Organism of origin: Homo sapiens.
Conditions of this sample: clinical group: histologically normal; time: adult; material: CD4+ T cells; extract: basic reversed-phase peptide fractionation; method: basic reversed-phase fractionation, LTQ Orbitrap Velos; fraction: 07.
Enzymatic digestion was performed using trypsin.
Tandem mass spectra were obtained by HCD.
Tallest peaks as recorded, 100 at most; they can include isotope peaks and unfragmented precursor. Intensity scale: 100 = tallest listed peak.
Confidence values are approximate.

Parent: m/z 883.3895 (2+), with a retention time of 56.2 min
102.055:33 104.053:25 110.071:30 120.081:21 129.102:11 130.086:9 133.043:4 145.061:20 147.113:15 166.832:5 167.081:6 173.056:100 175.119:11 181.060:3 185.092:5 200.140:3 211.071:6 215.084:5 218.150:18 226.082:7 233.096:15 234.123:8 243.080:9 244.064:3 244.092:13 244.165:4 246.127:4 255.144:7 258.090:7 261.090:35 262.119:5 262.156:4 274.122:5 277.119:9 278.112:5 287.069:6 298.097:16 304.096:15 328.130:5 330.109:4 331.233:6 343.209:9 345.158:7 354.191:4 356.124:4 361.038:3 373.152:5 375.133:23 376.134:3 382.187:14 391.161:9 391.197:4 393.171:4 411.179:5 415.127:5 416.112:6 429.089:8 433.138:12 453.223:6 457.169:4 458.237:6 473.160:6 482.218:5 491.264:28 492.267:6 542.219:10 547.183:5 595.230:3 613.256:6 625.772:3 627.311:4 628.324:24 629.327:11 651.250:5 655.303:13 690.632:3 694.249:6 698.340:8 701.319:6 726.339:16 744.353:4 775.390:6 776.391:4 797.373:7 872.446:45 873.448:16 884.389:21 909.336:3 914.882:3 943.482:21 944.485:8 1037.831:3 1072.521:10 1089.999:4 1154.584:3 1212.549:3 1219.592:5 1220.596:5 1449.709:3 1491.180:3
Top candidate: [+43.0058]-EMENFEAPFHC[+57.0215]LAK
ID confidence: 99%
Taxon: Homo sapiens | Residues the ladder does not order: none
Fragment matches: 102.055: imm(E); 104.053: imm(M); 110.071: imm(H); 120.081: imm(F); 129.102: y1-H2O; 130.086: y1-NH3; 133.043: imm(C(cam)); 145.061: a1; 147.113: y1; 173.056: b1; 200.140: y2-H2O; 218.150: y2; 226.082: int. EN-H2O; 233.096: int. ME-CO; 234.123: int. NF-CO; 243.080: int. ME-H2O; 244.092: int. EN; 246.127: int. C[+57.0215]L-CO; 261.090: int. ME; 262.119: int. NF; 274.122: int. C[+57.0215]L; 277.119: int. FE; 298.097: int. HC[+57.0215]; 304.096: b2; 331.233: y3; 345.158: int. C[+57.0215]LA; 373.152: int. ENF-H2O; 375.133: int. MEN; 376.134: int. MEN iso1; 382.187: int. PFH; 391.161: int. ENF; 411.179: int. HC[+57.0215]L; 415.127: b3-H2O; 433.138: b3; 453.223: int. APFH; 482.218: int. HC[+57.0215]LA; 491.264: y4; 492.267: y4 iso1; 542.219: int. PFHC[+57.0215]; 547.183: b4; 628.324: y5; 629.327: y5 iso1; 655.303: int. PFHC[+57.0215]L; 694.249: b5; 726.339: int. PFHC[+57.0215]LA; 775.390: y6; 776.391: y6 iso1; 872.446: y7; 873.448: y7 iso1; 943.482: y8; 944.485: y8 iso1; 1072.521: y9; 1219.592: y10; 1220.596: y10 iso1